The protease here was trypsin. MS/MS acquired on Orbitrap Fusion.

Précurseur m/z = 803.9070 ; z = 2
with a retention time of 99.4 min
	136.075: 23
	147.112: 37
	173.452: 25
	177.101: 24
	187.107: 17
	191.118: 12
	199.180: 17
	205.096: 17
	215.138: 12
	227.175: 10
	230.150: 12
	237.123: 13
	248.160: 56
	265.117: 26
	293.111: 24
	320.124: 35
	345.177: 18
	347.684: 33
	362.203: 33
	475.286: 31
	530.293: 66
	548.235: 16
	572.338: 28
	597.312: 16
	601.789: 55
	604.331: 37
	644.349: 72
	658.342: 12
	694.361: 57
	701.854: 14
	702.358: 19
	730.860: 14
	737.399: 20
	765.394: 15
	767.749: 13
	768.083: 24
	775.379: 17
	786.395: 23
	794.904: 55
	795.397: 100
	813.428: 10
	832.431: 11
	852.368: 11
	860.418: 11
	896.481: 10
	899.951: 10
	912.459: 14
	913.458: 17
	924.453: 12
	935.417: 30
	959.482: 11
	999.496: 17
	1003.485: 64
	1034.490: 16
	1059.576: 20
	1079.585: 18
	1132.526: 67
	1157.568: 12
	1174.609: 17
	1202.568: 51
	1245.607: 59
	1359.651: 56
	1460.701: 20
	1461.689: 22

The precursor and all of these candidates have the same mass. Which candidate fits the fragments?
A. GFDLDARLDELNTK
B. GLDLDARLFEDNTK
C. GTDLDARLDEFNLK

Option A: GFDLDARLDELNTK.

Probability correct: 99%
Fragment annotation: 147.11 [y1] | 177.10 [a2] | 205.10 [b2] | 230.15 [y2-H2O] | 248.16 [y2] | 320.12 [b3] | 345.18 [y3-NH3] | 362.20 [y3] | 475.29 [y4] | 530.29 [y9 2+] | 548.24 [b5] | 604.33 [y5] | 644.35 [y11 2+] | 701.85 [y12 2+] | 702.36 [y12 2+ 13C] | 730.86 [b13 2+] | 775.38 [b7] | 794.90 [parent-H2O 2+] | 795.40 [parent-NH3 2+] | 832.43 [y7] | 1003.49 [b9] | 1059.58 [y9] | 1132.53 [b10] | 1157.57 [y10-NH3] | 1174.61 [y10] | 1245.61 [b11] | 1359.65 [b12] | 1460.70 [b13]